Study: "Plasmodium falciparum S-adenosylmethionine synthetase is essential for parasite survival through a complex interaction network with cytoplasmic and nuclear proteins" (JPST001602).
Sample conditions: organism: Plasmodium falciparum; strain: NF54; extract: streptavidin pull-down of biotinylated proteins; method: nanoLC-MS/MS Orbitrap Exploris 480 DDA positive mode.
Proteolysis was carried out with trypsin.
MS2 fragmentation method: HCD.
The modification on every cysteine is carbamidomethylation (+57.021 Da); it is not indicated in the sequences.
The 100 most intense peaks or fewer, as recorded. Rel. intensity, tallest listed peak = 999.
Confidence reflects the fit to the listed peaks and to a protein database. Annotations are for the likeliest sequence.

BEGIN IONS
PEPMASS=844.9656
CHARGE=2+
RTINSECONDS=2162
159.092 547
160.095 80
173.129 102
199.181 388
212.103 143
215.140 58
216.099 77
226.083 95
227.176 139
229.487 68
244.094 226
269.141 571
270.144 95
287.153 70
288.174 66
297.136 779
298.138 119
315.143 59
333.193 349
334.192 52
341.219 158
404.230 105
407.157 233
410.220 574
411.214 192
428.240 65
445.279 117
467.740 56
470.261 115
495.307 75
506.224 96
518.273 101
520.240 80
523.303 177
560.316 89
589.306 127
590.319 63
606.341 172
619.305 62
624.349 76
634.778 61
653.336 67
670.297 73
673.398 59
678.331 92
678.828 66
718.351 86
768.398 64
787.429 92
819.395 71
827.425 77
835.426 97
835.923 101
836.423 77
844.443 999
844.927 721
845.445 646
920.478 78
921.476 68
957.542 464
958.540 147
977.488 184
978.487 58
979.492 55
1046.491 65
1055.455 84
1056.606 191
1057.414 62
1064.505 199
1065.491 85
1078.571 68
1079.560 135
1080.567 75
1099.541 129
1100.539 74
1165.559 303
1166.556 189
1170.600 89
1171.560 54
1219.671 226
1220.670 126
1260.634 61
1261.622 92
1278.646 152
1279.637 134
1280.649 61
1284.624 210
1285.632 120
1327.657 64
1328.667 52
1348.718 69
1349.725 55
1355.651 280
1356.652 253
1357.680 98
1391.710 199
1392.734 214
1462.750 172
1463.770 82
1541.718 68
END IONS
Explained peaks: 445.28 [y4]; 673.40 [y6 +LD]; 787.43 [y7 +N]; 957.54 [y9 +LG]; 1056.61 [y10 +V]; 1219.67 [y11 +Y]; 1348.72 [y12 +E]; 1462.75 [y13 +N]; 227.18 [b2 +II]; 341.22 [b3 +N]; 470.26 [b4 +E]; 827.43 [y8-NH3]; 199.18 [a2]; 958.54 [y9 isotope]; 1220.67 [y11 isotope]; 1349.73 [y12 isotope]
Sequences that fit:
* IINEYVLGNLDNAIK (near certain)
PTMs: none
Elemental formula: C76H125N19O24
Mass error: +1.3 ppm
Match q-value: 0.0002
Observed mass: 1687.917 Da